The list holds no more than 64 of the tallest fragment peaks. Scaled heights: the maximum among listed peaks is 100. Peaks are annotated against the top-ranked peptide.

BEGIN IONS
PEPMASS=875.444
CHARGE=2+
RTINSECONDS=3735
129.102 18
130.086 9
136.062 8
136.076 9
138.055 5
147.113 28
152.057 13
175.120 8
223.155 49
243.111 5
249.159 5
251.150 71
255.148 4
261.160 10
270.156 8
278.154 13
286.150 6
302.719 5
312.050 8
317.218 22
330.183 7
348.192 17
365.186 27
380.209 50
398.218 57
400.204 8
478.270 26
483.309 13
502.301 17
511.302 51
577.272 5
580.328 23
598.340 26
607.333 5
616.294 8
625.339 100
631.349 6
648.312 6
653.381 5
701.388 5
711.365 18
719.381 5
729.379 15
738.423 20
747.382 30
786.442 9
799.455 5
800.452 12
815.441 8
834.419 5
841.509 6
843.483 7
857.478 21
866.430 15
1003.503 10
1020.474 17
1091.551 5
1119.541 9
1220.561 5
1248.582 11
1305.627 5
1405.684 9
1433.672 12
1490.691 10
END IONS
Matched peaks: 129.102 is y1-H2O, 130.086 is y1-NH3, 136.076 is Imm-Y, 147.113 is y1, 243.111 is int GQG, 317.218 is y3, 502.301 is y5, 577.272 is b5, 616.294 is b12-NH3++, 631.349 is y6, 648.312 is b6, 719.381 is a7, 729.379 is b7-H2O, 747.382 is b7, 834.419 is b8, 866.430 is prec-H2O++, 1003.503 is y10, 1020.474 is b10, 1091.551 is a11, 1119.541 is b11, 1248.582 is b12, 1305.627 is b13, 1405.684 is a14, 1433.672 is b14, 1490.691 is b15
Match: GREAYAVSGEVEGQGLK [99%]
PTMs: none
Molecular formula: C74H120N22O27
Theoretical neutral mass: 1748.8693 Da
Bonds covered: 11 of 16
Protein match: Protein lin-28 (lin-28, P92186)
Position in protein: 111-127
Species: Caenorhabditis elegans
Neutral mass: 1748.873 Da

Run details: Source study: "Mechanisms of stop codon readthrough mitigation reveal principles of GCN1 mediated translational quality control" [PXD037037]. Organisms in this study: Caenorhabditis elegans and Homo sapiens. The protease here was trypsin. Instrument used: Q Exactive HF. Fragmentation used: HCD.